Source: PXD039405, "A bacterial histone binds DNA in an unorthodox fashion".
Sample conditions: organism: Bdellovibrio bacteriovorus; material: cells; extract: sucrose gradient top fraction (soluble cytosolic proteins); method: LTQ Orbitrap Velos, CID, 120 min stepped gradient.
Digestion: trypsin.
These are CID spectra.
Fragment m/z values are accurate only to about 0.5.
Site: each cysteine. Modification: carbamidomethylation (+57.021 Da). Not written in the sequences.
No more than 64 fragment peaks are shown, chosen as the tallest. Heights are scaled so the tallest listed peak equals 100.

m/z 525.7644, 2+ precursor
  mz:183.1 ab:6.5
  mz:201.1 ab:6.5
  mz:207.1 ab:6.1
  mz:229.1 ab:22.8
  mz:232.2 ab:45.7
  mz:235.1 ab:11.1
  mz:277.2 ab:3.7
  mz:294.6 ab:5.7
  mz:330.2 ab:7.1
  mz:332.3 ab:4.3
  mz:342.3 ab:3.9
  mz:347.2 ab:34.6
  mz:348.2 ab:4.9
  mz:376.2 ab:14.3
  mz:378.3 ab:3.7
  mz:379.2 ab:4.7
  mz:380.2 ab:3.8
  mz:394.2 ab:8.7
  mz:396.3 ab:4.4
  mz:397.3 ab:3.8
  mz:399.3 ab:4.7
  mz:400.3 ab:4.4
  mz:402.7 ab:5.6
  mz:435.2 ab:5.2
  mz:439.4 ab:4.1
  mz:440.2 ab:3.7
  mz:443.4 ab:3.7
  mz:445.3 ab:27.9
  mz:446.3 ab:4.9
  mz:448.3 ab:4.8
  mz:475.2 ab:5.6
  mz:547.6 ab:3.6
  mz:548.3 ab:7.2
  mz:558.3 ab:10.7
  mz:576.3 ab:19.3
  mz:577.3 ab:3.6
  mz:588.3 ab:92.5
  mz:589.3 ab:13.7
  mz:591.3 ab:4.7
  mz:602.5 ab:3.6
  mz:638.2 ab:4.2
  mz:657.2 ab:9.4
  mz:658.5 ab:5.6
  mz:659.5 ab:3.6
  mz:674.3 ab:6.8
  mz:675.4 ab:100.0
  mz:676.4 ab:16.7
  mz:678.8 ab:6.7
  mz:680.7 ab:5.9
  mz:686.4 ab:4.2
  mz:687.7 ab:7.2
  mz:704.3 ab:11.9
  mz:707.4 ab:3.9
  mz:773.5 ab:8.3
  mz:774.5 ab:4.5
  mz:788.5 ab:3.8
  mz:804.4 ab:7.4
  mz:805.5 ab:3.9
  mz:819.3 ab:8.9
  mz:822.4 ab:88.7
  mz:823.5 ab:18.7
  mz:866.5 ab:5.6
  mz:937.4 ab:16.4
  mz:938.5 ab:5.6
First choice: LDFSLQDGR
Estimated confidence: high
Lower-ranked matches: -
PTMs: none
Calculated mass: 1049.5142 Da
Share of listed intensity explained: 76%
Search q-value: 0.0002
Source protein: Uncharacterized RNA methyltransferase Bd2056 (Bd2056, Q6MLF5)
Protein positions: 74-82
Species: Bdellovibrio bacteriovorus
Order taken from the database: G8-R9
Matched peaks:
y6: 675.4
y5: 588.3
y7: 822.4
y2: 232.2
y3: 347.2
b4-H2O: 445.3
b2: 229.1
b5: 576.3
y7+i: 823.5
y6+i: 676.4
y8: 937.4
b3: 376.2
y5+i: 589.3
b6: 704.3
b5-H2O: 558.3
b7: 819.3
y7-H2O: 804.4
a5: 548.3
y3-NH3: 330.2
a2: 201.1
y5(2+): 294.6
y4: 475.2
y8+i: 938.5
a4: 435.2
b4-H2O+i: 446.3
b6-H2O: 686.4
b5+i: 577.3